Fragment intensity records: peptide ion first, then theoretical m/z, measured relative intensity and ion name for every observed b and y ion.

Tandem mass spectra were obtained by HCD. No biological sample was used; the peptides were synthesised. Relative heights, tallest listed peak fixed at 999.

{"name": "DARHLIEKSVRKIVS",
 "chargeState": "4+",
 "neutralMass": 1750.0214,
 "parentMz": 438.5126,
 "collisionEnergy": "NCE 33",
 "masses": [106.0499, 187.0713, 205.1183, 240.6193, 297.1613, 343.1725, 350.8612, 353.7034, 386.9117, 394.7531, 418.2247, 424.6064, 435.9177, 446.2973, 458.8005, 470.2927, 478.6160, 480.2314, 482.2722, 516.3107, 522.3264, 523.3218, 525.7881, 546.0054, 549.3336, 579.8639, 593.3154, 602.3984, 636.4059, 653.3729, 701.4669, 706.3995, 717.4204, 773.9625, 788.4988, 835.4421, 916.5938, 1045.6365],
 "heights": [481, 16, 126, 288, 305, 269, 15, 113, 32, 43, 120, 74, 19, 11, 157, 30, 233, 999, 31, 329, 34, 294, 19, 14, 238, 234, 395, 24, 45, 21, 29, 75, 122, 41, 104, 60, 41, 23],
 "annotation": ["y1", "b2", "y2", "b4²⁺", "b5²⁺", "b3", "b9³⁺", "b6²⁺", "y10³⁺", "y7²⁺", "b7²⁺", "y11³⁺", "b11³⁺", "y4", "y8²⁺", "y12³⁺", "b12³⁺", "b4", "b8²⁺", "b13³⁺", "y13³⁺", "y9²⁺", "b9²⁺", "y14³⁺", "b14³⁺", "y10²⁺", "b5", "y5", "y11²⁺", "b11²⁺", "y6", "b6", "b12²⁺", "b13²⁺", "y7", "b7", "y8", "y9"]}

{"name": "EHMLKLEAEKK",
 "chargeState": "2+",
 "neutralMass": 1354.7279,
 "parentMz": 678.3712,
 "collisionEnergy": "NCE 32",
 "masses": [147.1128, 267.1088, 275.2078, 398.1493, 475.2875, 511.2333, 604.3301, 605.3184, 613.8499, 717.4141, 845.5091, 881.4550, 952.4921, 958.5931, 1081.5347, 1089.6337],
 "heights": [811, 999, 680, 723, 336, 230, 268, 210, 609, 352, 588, 207, 203, 402, 359, 690],
 "annotation": ["y1", "b2", "y2", "b3", "y4", "b4", "y5", "b10²⁺", "y10²⁺", "y6", "y7", "b7", "b8", "y8", "b9", "y9"]}

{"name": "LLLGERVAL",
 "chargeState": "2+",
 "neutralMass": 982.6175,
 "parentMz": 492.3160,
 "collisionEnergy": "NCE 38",
 "masses": [132.1019, 203.1390, 227.1754, 302.2074, 340.2595, 341.7159, 379.2320, 397.2809, 458.3085, 587.3511, 644.3726, 682.4246, 757.4567, 781.4930, 852.5302, 870.5407],
 "heights": [41, 25, 338, 5, 4, 2, 3, 2, 100, 58, 772, 22, 999, 5, 8, 147],
 "annotation": ["y1", "y2", "b2", "y3", "b3", "b6²⁺", "y7²⁺", "b4", "y4", "y5", "y6", "b6", "y7", "b7", "b8", "y8"]}

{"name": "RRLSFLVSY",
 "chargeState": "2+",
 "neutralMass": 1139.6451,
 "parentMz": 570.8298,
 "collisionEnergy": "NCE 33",
 "masses": [182.0812, 257.1664, 269.1132, 313.2095, 330.7007, 368.1816, 387.2427, 426.2935, 436.7769, 480.2929, 481.2657, 513.3256, 628.3341, 660.3940, 715.3661, 773.4781, 872.5465],
 "heights": [999, 34, 575, 30, 156, 38, 663, 16, 663, 401, 11, 12, 61, 42, 48, 144, 87],
 "annotation": ["y1", "b4²⁺", "y2", "b2", "b5²⁺", "y3", "b6²⁺", "b3", "b7²⁺", "b8²⁺", "y4", "b4", "y5", "b5", "y6", "b6", "b7"]}